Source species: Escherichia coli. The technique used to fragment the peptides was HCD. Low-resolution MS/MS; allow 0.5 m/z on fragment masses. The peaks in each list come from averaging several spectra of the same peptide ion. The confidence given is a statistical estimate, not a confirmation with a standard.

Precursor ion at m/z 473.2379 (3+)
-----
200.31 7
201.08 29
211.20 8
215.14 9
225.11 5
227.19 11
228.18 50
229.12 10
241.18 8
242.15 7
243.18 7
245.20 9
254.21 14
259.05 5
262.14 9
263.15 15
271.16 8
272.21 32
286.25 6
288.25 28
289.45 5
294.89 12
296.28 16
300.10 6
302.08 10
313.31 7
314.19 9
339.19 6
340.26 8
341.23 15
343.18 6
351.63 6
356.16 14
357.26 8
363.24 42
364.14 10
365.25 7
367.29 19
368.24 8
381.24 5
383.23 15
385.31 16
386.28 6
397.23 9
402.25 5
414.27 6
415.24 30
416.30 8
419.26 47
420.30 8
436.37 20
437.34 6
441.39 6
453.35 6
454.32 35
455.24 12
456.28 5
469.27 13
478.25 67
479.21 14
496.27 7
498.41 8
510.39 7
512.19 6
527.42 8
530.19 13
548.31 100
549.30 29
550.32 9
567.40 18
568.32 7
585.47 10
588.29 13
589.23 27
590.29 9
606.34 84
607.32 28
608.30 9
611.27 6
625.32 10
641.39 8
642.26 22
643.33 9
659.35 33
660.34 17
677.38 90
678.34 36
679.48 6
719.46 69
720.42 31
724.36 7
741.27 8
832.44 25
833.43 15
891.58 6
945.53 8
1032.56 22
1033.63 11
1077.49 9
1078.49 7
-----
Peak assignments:
288.25	y2 +LR
419.26	y3 +M
548.31	y4 +E
677.38	y5 +E
339.19	y5(2+)
891.58	y7 +DV
1077.49	y9 +GE
228.18	b2 +LN
341.23	b3 +I
527.42	b5 +GE
642.26	b6 +D
271.16	y2-NH3
402.25	y3-NH3
659.35	y5-H2O
211.20	b2-NH3
381.24	b4-NH3
724.36	b7-NH3
420.30	y3 isotope
549.30	y4 isotope
643.33	b6 isotope
678.34	y5 isotope
1078.49	y9 isotope
First choice: LNIGEDVEEMLR
Probability: 99%
Lower-ranked matches: none in contention
Chemical formula: C59H100N16O22S
Calculated monoisotopic mass: 1416.6919 Da
Taxon: Escherichia coli
Residues whose order the peaks leave open: L1-N2, G4-E5, L11-R12